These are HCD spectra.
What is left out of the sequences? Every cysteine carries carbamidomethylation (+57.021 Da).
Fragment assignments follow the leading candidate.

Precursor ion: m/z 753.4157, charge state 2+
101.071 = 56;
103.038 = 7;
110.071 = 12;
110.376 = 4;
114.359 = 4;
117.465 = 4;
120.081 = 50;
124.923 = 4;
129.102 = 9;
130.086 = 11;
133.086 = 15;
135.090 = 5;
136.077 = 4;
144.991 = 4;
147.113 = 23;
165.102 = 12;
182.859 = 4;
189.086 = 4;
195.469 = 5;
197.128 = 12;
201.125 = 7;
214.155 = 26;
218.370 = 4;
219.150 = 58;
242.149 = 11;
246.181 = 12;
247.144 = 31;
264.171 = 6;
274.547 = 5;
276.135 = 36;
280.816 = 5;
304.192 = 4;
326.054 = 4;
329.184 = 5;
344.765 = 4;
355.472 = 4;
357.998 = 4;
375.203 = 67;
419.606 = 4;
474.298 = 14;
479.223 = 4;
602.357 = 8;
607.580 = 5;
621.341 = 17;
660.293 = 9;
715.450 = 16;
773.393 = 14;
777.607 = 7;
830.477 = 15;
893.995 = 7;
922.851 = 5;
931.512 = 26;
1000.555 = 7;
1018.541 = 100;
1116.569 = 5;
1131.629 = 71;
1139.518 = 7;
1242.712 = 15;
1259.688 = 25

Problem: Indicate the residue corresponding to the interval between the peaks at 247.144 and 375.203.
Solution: The match is glutamine (Q): gap 128.059, residue mass 128.059.

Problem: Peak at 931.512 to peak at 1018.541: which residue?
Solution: Observed difference: 87.029. Matching residue: serine (S). Residue mass: 87.032.

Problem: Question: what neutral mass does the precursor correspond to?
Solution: Take the m/z, subtract 1.00728, multiply what remains by 2, and you get 1504.817 Da.

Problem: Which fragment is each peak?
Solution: 147.113 [y1 +K], 246.181 [y2 +V], 474.298 [y4 +DL], 602.357 [y5 +Q], 931.512 [y8 +TDL], 1018.541 [y9 +S], 1131.629 [y10 +I], 1259.688 [y11 +Q], 247.144 [b2 +VF], 375.203 [b3 +Q], 129.102 [y1-H2O], 130.086 [y1-NH3], 621.341 [y11-H2O²⁺], 773.393 [b7-H2O], 219.150 [a2], 189.086 [int. ST], 201.125 [int. IS], 214.155 [int. QI-CO], 242.149 [int. QI], 276.135 [int. FQ], 329.184 [int. QIS], 101.071 [Q immonium], 120.081 [F immonium]

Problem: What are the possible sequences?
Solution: VFQISTDLQDLVK - 0.99

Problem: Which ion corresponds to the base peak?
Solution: m/z 1018.541 is labelled y9, which refers to the last 9 residues (STDLQDLVK), charge 1+.

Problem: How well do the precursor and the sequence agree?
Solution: Taking 753.4141 as the calculated m/z, the error equals +2.1 ppm.

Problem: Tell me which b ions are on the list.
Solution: b2 and b3.

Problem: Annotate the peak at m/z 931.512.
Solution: m/z 931.512: y8, the last 8 residues (TDLQDLVK), charge 1+.